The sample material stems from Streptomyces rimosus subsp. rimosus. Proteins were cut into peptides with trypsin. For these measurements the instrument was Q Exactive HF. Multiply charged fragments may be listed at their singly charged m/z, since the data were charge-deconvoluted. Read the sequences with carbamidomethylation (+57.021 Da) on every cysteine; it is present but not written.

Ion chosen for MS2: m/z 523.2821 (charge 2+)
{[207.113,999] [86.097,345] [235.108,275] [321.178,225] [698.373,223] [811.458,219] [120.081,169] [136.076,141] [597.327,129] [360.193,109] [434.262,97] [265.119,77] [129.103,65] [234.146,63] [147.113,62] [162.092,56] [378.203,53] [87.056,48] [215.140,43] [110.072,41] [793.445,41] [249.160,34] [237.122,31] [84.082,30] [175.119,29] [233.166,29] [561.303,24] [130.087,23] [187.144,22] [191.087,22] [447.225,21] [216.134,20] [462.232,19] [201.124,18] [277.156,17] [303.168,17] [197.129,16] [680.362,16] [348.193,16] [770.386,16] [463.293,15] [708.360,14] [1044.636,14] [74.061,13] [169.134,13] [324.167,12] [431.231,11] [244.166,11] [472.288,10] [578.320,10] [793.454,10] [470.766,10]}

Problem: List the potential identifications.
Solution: SFLTYISSK - 99%

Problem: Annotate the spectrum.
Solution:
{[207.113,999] [a2] [86.097,345] [immonium L/I] [235.108,275] [b2] [321.178,225] [y3] [698.373,223] [y6] [811.458,219] [y7] [120.081,169] [immonium F] [136.076,141] [immonium Y] [597.327,129] [y5] [360.193,109] [LTY-H2O internal] [434.262,97] [y4] [265.119,77] [TY internal] [129.103,65] [y1-H2O] [234.146,63] [y2] [147.113,62] [y1] [162.092,56] [n/a] [378.203,53] [LTY internal] [87.056,48] [n/a] [215.140,43] [LT internal] [110.072,41] [n/a] [793.445,41] [y7-H2O] [249.160,34] [YI-CO internal] [237.122,31] [TY-CO internal] [84.082,30] [immonium K-NH3] [175.119,29] [n/a] [233.166,29] [n/a] [561.303,24] [n/a] [130.087,23] [y1-NH3] [187.144,22] [LT-CO internal] [191.087,22] [n/a] [447.225,21] [n/a] [216.134,20] [y2-H2O] [462.232,19] [n/a] [201.124,18] [IS internal] [277.156,17] [YI internal] [303.168,17] [y3-H2O] [197.129,16] [LT-H2O internal] [680.362,16] [y6-H2O] [348.193,16] [b3] [770.386,16] [n/a] [463.293,15] [n/a] [708.360,14] [n/a] [1044.636,14] [n/a] [74.061,13] [immonium T] [169.134,13] [n/a] [324.167,12] [n/a] [431.231,11] [b4-H2O] [244.166,11] [n/a] [472.288,10] [n/a] [578.320,10] [n/a] [793.454,10] [n/a] [470.766,10] [y8-H2O^2]}

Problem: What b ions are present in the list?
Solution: b2 and b3.